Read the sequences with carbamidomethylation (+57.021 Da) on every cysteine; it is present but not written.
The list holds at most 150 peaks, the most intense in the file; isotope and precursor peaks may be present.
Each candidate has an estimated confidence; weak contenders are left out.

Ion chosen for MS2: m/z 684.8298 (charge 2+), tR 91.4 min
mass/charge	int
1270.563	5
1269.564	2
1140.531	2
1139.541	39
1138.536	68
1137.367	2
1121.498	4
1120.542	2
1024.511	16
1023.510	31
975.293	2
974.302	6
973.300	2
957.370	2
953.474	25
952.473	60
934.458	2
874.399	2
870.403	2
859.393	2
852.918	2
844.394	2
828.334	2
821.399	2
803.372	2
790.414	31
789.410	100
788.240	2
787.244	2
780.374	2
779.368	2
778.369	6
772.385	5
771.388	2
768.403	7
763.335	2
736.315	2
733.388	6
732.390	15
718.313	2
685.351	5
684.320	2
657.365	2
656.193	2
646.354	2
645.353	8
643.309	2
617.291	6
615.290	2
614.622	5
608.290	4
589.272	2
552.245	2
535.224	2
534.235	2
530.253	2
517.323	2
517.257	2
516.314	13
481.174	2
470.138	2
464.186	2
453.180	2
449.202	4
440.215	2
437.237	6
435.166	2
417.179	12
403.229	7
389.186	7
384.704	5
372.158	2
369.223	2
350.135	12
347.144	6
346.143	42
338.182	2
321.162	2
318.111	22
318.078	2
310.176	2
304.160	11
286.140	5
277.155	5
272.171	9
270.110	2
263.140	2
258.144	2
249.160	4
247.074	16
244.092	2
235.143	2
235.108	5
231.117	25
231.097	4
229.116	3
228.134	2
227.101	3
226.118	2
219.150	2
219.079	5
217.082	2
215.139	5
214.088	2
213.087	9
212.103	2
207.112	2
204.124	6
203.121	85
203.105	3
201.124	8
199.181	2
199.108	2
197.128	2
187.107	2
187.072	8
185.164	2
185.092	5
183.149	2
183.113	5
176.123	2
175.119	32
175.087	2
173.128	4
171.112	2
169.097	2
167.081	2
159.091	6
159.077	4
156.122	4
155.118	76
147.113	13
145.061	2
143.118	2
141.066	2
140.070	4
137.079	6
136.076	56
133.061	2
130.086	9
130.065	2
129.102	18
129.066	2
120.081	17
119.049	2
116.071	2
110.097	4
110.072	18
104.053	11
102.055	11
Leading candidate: VMDAYGSELVER
Certainty: secure, 99%
Calculated mass: 1367.6391 Da | Precursor error: +4.3 ppm | Protein match: Long-chain-fatty-acid--CoA ligase 1 (ACSL1, P33121) | Protein's organism: Homo sapiens | Observed mass: 1367.645 Da
Marked peaks: 102.06: immonium E, 104.05: immonium M, 136.08: immonium Y, 137.08: immonium Y M+1, 145.06: GS internal, 159.08: DA-CO internal, 175.12: y1, 176.12: y1 M+1, 187.07: DA internal, 201.12: VE-CO internal, 203.12: a2, 204.12: a2 M+1, 207.11: AY-CO internal, 217.08: SE internal, 219.08: MD-CO internal, 229.12: VE internal, 231.12: b2, 235.11: AY internal, 247.07: MD internal, 304.16: y2, 318.11: MDA internal, 346.14: b3, 347.14: b3 M+1, 350.14: DAY internal, 389.19: a4, 403.23: y3, 417.18: b4, 481.17: MDAY internal, 516.31: y4, 645.35: y5, 646.35: y5 M+1, 732.39: y6, 733.39: y6 M+1, 772.39: y7-NH3, 789.41: y7, 790.41: y7 M+1, 934.46: y8-H2O, 952.47: y8, 953.47: y8 M+1, 1023.51: y9, 1024.51: y9 M+1, 1138.54: y10, 1139.54: y10 M+1

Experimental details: Source organism: Homo sapiens. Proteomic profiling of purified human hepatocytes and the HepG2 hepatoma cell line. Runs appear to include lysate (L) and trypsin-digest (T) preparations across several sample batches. Sample conditions: method: Q Exactive, LC-MS/MS. The spectra were recorded with HCD fragmentation.